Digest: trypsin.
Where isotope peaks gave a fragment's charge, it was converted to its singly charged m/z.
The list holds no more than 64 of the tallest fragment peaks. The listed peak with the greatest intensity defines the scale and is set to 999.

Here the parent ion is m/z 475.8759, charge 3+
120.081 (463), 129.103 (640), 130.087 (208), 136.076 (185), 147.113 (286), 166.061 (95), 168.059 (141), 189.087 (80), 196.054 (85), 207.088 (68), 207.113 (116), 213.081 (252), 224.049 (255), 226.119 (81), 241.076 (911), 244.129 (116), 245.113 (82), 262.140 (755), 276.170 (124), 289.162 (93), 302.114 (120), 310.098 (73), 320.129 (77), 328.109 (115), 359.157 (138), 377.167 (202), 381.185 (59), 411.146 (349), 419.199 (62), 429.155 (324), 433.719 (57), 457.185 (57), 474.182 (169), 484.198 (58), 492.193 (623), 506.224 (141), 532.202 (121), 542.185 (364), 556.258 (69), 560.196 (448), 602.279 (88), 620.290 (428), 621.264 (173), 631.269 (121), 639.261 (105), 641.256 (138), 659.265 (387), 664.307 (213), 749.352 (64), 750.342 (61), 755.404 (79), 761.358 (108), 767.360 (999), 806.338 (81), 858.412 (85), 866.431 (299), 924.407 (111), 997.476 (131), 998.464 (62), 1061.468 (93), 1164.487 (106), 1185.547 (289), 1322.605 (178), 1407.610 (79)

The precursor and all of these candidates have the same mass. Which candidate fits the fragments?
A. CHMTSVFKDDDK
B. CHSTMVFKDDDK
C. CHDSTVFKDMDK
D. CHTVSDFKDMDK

B; CHSTMVFKDDDK. Matching b and y ions: 16 for A, 19 for B, 6 for C and 6 for D.

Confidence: confident
What each peak is: 120.081 [immonium F] | 129.103 [y1-H2O] | 130.087 [y1-NH3] | 147.113 [y1] | 189.087 [y3 2+] | 213.081 [a2] | 241.076 [b2] | 244.129 [y2-H2O] | 245.113 [y2-NH3] | 262.140 [y2] | 276.170 [int(FK)] | 310.098 [b3-H2O] | 320.129 [int(STM)] | 328.109 [b3] | 359.157 [y3-H2O] | 377.167 [y3] | 411.146 [b4-H2O] | 419.199 [int(STMV)] | 429.155 [b4] | 433.719 [y7 2+] | 457.185 [int(HSTM)] | 474.182 [y4-H2O] | 492.193 [y4] | 506.224 [int(FKDD)] | 532.202 [a5] | 542.185 [b5-H2O] | 560.196 [b5] | 602.279 [y5-H2O] | 620.290 [y5] | 631.269 [a6] | 641.256 [b6-H2O] | 659.265 [b6] | 749.352 [y6-H2O] | 767.360 [y6] | 806.338 [b7] | 866.431 [y7] | 997.476 [y8] | 1164.487 [b10] | 1185.547 [y10] | 1322.605 [y11]